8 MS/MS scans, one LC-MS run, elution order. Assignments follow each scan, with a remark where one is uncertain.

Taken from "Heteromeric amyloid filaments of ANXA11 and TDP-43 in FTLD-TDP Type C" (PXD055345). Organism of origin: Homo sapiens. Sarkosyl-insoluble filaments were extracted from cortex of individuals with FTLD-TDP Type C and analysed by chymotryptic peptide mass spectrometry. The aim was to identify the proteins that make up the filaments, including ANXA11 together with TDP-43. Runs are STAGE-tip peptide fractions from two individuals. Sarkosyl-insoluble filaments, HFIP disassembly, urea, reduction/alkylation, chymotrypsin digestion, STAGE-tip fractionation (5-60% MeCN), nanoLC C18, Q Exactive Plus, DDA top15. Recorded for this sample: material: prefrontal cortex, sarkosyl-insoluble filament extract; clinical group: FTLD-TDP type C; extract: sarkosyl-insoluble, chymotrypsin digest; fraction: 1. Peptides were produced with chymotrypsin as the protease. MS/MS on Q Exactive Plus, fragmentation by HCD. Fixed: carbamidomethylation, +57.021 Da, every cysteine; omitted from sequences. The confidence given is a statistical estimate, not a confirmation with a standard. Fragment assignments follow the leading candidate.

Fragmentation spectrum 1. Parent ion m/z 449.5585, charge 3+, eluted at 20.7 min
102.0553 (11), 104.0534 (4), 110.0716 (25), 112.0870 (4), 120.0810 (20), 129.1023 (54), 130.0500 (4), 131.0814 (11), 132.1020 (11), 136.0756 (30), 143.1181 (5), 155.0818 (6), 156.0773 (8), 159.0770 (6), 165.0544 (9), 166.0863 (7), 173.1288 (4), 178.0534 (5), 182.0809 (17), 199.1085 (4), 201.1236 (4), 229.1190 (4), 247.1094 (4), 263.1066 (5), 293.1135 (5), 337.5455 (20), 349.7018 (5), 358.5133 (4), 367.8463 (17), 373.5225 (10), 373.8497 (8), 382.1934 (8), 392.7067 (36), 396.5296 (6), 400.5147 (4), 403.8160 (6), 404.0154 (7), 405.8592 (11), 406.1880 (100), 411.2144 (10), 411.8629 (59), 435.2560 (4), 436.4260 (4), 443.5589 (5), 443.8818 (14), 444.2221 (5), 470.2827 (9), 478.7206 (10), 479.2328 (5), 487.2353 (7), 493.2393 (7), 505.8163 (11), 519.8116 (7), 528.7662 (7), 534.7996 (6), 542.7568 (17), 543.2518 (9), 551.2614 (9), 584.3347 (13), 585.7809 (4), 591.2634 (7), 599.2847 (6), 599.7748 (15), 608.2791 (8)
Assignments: 132.1020 = y1+ +L | 487.2353 = b7++ | 551.2614 = b8++ +Q | 608.2791 = b9++ +N | 229.1190 = y2-NH3+ | 411.2144 = b3-NH3+ | 478.7206 = b7-NH3++ | 542.7568 = b8-NH3++ | 599.2847 = b9-H2O++ | 599.7748 = b9-NH3++ | 443.5589 = parent-H2O+++ | 443.8818 = parent-NH3+++ | 102.0553 = Imm-E | 104.0534 = Imm-M | 112.0870 = Imm-R-NH3
Rank 1: DRREREMQNL (very low, 25%)

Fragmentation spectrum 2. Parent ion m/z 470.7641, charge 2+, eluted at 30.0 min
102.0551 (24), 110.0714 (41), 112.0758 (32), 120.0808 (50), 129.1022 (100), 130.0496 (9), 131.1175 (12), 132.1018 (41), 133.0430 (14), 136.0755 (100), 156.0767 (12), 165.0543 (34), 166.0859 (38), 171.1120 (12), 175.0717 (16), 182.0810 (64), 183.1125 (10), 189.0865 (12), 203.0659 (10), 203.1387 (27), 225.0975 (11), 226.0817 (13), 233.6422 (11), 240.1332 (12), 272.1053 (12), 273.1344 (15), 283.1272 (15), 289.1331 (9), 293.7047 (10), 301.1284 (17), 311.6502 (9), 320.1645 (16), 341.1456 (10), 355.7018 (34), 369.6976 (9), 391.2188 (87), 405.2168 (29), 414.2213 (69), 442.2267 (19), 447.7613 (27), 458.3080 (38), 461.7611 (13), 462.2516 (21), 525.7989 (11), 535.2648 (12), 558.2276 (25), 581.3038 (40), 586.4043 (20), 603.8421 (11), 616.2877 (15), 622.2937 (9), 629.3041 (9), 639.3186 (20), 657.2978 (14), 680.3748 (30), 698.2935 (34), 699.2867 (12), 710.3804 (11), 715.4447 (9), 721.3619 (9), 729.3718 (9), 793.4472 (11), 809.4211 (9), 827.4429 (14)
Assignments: 132.1018 = y1+ +L | 203.1387 = y2+ +A | 458.3080 = y4+ +RV | 586.4043 = y5+ +K | 293.7047 = y5++ | 715.4447 = y6+ +E | 226.0817 = b2+ +(-17.03)-QN | 639.3186 = b5+ +EKR | 320.1645 = b5++ | 369.6976 = b6++ +V | 809.4211 = b7+ +A | 405.2168 = b7++ | 622.2937 = b5-NH3+ | 311.6502 = b5-NH3++ | 721.3619 = b6-NH3+ | 461.7611 = parent-H2O++ | 462.2516 = parent-NH3++ | 102.0551 = Imm-E
Rank 1: (-17.03)-QNEKRVAL (very high, 98%)
Monoisotopic mass: 939.5138 Da; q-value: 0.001; Protein: NAD(P) transhydrogenase, mitochondrial (NNT, Q13423); Residues the ladder does not order: Q1-N2

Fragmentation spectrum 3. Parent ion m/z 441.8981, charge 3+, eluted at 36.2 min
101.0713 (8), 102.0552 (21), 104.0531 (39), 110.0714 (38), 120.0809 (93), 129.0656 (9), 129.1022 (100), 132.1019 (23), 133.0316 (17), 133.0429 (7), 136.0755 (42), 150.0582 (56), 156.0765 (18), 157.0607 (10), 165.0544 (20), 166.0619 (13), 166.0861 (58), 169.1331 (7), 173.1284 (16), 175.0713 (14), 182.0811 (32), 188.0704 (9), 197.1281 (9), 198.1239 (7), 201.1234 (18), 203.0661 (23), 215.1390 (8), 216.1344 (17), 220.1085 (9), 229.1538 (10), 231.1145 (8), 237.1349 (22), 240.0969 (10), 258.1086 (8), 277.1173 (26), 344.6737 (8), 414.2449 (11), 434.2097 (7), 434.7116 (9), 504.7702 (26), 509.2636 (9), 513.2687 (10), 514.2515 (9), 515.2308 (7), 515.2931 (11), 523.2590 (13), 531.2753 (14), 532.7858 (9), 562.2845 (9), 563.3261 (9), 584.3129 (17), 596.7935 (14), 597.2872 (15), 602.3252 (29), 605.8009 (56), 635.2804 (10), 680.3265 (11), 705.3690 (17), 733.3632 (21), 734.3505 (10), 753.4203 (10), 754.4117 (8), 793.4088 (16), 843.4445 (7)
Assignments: 166.0861 = y1+ +F | 680.3265 = y5+ | 793.4088 = y6+ +L | 504.7702 = y8++ +SK | 562.2845 = y9++ +D | 605.8009 = y10++ +S | 201.1234 = b2+ +IS | 531.2753 = b5+ +DSK | 277.1173 = y2-H2O+ | 596.7935 = y10-H2O++ | 597.2872 = y10-NH3++ | 513.2687 = b5-H2O+ | 514.2515 = b5-NH3+ | 173.1284 = a2+ | 101.0713 = Imm-Q | 102.0552 = Imm-E | 120.0809 = Imm-F
Rank 1: ISDSKLKEQEF (very high, 98%)
Monoisotopic mass: 1322.6718 Da; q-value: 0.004; Protein: Golgin subfamily A member 4 (GOLGA4, Q13439); Residues the ladder does not order: S4-K5, K7-E10

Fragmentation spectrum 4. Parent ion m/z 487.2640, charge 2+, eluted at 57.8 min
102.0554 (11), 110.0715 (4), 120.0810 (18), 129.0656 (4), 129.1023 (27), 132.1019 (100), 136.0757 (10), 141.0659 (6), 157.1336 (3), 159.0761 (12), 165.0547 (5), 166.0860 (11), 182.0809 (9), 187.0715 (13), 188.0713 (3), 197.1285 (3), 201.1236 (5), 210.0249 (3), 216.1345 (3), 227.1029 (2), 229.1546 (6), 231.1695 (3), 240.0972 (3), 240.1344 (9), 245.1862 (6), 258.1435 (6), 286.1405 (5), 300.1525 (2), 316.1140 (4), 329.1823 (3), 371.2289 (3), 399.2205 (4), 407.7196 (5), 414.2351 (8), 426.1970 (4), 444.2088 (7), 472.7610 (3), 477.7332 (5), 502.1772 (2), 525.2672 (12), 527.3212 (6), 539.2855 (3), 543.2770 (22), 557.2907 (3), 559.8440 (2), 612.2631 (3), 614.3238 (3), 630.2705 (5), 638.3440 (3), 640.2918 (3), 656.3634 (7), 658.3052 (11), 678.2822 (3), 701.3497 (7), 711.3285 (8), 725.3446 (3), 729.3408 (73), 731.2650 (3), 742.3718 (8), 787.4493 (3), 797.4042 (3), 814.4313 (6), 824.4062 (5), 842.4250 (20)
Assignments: 132.1019 = y1+ +L | 245.1862 = y2+ +I | 787.4493 = y7+ | 187.0715 = b2+ +GE | 316.1140 = b3+ +E | 444.2088 = b4+ +K | 543.2770 = b5+ +V | 658.3052 = b6+ +D | 729.3408 = b7+ +A | 842.4250 = b8+ +I | 426.1970 = b4-H2O+ | 525.2672 = b5-H2O+ | 640.2918 = b6-H2O+ | 711.3285 = b7-H2O+ | 159.0761 = a2+ | 701.3497 = a7+ | 814.4313 = a8+ | 240.1344 = int(EK-H2O) | 258.1435 = int(EK) | 286.1405 = int(VDA) | 399.2205 = int(VDAI) | 414.2351 = int(KVDA) | 102.0554 = Imm-E
Rank 1: GEEKVDAIL (very high, 99%)
Monoisotopic mass: 972.5128 Da; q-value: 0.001; Protein: Dihydropteridine reductase (QDPR, P09417); Residues the ladder does not order: G1-E2

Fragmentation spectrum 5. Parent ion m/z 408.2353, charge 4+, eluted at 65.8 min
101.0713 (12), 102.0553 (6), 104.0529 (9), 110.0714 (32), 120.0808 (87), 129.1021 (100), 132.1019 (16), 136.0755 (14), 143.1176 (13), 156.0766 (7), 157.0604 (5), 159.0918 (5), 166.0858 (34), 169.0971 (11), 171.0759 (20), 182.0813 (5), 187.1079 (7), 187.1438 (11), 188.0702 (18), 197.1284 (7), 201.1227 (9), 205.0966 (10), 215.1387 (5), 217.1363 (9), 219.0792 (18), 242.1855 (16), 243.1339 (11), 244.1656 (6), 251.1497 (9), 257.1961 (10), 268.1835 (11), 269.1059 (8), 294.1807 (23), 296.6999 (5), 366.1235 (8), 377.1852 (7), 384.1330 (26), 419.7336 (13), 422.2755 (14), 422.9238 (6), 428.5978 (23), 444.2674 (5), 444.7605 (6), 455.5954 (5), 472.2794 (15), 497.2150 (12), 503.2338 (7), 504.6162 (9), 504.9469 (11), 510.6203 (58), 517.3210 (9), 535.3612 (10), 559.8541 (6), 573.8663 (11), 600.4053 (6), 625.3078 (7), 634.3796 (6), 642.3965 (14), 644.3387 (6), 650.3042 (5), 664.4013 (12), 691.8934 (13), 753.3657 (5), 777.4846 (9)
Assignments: no ion series assigned
Rank 1: no reliable match

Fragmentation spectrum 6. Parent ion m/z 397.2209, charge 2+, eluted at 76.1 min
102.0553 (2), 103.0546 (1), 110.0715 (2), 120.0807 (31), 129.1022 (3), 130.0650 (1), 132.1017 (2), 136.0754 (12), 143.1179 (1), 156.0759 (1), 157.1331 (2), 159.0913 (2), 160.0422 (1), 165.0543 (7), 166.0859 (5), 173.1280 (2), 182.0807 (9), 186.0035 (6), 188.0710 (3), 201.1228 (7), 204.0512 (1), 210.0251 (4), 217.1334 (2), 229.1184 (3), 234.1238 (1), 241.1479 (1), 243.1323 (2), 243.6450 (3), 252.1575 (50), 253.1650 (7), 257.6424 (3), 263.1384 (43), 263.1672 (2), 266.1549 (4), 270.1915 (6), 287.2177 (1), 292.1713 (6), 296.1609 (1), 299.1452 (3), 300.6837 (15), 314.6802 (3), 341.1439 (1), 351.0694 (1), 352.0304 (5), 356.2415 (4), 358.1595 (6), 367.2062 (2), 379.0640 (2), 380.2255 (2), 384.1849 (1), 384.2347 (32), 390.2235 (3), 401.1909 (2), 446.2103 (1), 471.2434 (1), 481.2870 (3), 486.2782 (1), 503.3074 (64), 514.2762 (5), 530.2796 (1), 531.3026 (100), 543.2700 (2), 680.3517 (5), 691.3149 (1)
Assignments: no ion series assigned
Rank 1: not identified

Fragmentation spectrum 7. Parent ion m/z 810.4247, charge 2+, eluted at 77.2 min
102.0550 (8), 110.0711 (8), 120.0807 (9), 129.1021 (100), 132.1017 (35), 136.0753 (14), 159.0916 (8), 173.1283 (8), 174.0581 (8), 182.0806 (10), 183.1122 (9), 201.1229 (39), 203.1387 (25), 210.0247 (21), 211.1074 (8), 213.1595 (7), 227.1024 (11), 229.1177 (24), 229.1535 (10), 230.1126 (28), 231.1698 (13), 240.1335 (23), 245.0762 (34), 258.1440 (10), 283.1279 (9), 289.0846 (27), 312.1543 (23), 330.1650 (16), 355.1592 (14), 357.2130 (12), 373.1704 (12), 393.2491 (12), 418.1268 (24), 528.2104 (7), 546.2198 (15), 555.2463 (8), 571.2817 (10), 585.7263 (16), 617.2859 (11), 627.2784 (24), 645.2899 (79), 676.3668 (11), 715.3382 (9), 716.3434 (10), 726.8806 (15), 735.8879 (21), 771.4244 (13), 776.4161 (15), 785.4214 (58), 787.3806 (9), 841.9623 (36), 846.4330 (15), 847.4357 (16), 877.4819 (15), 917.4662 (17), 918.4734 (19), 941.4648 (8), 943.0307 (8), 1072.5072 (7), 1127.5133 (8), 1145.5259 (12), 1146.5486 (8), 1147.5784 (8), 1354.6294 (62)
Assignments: no ion series assigned
Rank 1: none found

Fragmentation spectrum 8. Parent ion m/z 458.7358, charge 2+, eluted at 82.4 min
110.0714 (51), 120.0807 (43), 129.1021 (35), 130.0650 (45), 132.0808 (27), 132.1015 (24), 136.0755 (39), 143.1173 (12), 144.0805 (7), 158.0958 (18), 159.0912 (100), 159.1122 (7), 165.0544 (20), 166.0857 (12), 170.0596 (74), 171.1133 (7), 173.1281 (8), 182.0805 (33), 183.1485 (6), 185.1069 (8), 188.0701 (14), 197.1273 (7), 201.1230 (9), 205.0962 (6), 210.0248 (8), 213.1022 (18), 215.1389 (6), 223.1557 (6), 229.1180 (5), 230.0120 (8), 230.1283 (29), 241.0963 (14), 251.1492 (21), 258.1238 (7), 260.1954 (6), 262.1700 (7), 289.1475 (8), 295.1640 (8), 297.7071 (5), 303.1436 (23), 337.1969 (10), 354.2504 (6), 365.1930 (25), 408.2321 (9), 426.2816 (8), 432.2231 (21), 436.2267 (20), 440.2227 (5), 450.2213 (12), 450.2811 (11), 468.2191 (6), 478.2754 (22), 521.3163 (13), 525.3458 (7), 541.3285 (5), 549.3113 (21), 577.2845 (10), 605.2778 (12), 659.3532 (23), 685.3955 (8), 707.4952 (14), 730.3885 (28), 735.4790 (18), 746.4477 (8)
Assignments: 182.0805 = y1+ +Y | 295.1640 = y2+ +L | 432.2231 = y3+ +H | 659.3532 = y6+ +GGL | 730.3885 = y7+ +A | 258.1238 = b2+ +WA | 230.1283 = a2+ | 450.2213 = parent-NH3++ | 365.1930 = int(GGLH) | 110.0714 = Imm-H | 136.0755 = Imm-Y | 159.0912 = Imm-W
Rank 1: WAGGLHLY (high, 95%)
Monoisotopic mass: 915.4603 Da; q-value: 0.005; Protein: Sorting and assembly machinery component 50 homolog (SAMM50, Q9Y512); Residues the ladder does not order: G3-L5